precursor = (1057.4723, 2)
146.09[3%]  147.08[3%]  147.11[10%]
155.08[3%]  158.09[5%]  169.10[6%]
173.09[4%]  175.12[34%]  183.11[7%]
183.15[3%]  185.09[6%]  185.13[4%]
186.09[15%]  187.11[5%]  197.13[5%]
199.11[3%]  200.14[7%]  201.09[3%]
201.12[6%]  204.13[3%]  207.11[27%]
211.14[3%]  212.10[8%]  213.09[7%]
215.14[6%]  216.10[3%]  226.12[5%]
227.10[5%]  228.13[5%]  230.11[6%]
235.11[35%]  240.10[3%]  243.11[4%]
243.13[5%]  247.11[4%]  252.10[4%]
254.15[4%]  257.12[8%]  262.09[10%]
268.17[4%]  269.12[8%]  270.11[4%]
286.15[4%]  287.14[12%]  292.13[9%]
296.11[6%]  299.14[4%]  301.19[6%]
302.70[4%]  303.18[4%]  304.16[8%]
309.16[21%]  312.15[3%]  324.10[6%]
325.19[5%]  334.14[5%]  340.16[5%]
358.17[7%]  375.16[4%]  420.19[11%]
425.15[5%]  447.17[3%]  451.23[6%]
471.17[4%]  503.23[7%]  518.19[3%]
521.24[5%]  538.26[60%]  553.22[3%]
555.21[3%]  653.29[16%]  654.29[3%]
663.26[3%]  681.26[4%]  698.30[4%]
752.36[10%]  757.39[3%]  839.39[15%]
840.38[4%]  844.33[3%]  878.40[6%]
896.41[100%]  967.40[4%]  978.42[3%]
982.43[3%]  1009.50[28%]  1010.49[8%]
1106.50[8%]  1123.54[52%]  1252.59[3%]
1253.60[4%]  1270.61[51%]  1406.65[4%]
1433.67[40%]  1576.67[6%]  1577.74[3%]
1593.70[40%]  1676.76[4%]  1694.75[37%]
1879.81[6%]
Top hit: YAGQTC(+57.02)YFNIGSVDSFER, probability 99%
PTMs: carbamidomethylation on C6
Elemental formula: C93H132N24O31S
Matched intensity: 76%
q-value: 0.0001
Species: Caenorhabditis elegans
Residues whose order the peaks leave open: Y1-A2
Assigned peaks: y1-NH3 at 158.09; int(SV-H2O) at 169.10; y1 at 175.12; int(GQ) at 186.09; int(SV) at 187.11; int(NI-CO) at 200.14; a2 at 207.11; int(QT-H2O) at 212.10; int(NI) at 228.13; int(QT) at 230.11; b2 at 235.11; int(AGQ) at 257.12; int(TC(+57.02)) at 262.09; y2-H2O at 286.15; y2-NH3 at 287.14; b3 at 292.13; int(C(+57.02)Y-CO) at 296.11; y2 at 304.16; int(C(+57.02)Y) at 324.10; int(AGQT) at 358.17; b4 at 420.19; int(TC(+57.02)Y) at 425.15; y3 at 451.23; int(C(+57.02)YF) at 471.17; b5-H2O at 503.23; b5 at 521.24; y4 at 538.26; y5 at 653.29; b6-H2O at 663.26; b6 at 681.26; y6 at 752.36; y7 at 839.39; b7 at 844.33; y8-H2O at 878.40; y8 at 896.41; y9 at 1009.50; y10-NH3 at 1106.50; y10 at 1123.54; y11-H2O at 1252.59; y11-NH3 at 1253.60; y11 at 1270.61; y12 at 1433.67; b14 at 1576.67; y13 at 1593.70; y14-H2O at 1676.76; y14 at 1694.75; y16 at 1879.81

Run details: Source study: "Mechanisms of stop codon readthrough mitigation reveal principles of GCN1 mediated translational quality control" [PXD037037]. Organisms in this study: Caenorhabditis elegans and Homo sapiens. Proteolytic enzyme: trypsin. Note that the data were acquired on Q Exactive HF with HCD fragmentation.